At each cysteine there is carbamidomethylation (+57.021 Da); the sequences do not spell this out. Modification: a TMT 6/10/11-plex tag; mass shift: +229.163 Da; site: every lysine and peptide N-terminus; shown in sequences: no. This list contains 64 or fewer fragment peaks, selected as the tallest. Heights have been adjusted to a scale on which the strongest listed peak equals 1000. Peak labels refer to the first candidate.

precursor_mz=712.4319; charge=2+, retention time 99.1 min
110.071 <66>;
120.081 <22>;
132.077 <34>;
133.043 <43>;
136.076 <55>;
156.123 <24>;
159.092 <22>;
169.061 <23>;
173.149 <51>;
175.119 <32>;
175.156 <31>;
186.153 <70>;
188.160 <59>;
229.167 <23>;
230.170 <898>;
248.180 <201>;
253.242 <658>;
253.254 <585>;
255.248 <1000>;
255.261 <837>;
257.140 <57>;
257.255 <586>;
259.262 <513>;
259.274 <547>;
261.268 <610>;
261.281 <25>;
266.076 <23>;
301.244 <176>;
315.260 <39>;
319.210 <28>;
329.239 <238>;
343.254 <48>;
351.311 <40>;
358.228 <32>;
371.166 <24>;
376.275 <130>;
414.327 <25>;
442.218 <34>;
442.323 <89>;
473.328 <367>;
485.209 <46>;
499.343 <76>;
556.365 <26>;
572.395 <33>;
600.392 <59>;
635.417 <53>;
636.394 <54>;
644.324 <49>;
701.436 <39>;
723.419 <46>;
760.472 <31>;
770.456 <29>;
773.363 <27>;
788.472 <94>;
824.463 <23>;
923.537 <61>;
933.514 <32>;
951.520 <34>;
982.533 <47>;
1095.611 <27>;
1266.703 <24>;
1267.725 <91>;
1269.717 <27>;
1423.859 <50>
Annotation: 136.08 -> imm. Y; 230.17 -> cleaved tag; 301.24 -> a1; 329.24 -> b1; 376.28 -> y1; 414.33 -> a2; 442.32 -> b2; 473.33 -> y2; 499.34 -> b3; 572.40 -> a4; 600.39 -> b4; 636.39 -> y3; 701.44 -> b5; 723.42 -> y4; 760.47 -> a6; 770.46 -> b6-H2O; 788.47 -> b6; 824.46 -> y5; 923.54 -> a7; 933.51 -> b7-H2O; 951.52 -> b7; 982.53 -> y7; 1095.61 -> y8; 1423.86 -> precursor
Proposed sequence: VLGTTSYPK, probability 99%
Modified residues: only the fixed ones
Theoretical neutral mass: 1422.8488 Da
Cleavages seen: 8 of 8
Order not fixed by the main ion series: none

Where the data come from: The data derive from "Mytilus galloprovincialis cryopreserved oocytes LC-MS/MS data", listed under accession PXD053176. Species sampled: Mytilus galloprovincialis. Recorded for this sample: material: oocytes; multiplexed conditions: seawater control, DMSO 1.5 M, ethylene glycol 1.5 M, each cryoprotectant with flash freezing or monitored slow freezing; fraction: 6. Protease used: trypsin. The data come from LTQ Orbitrap Elite.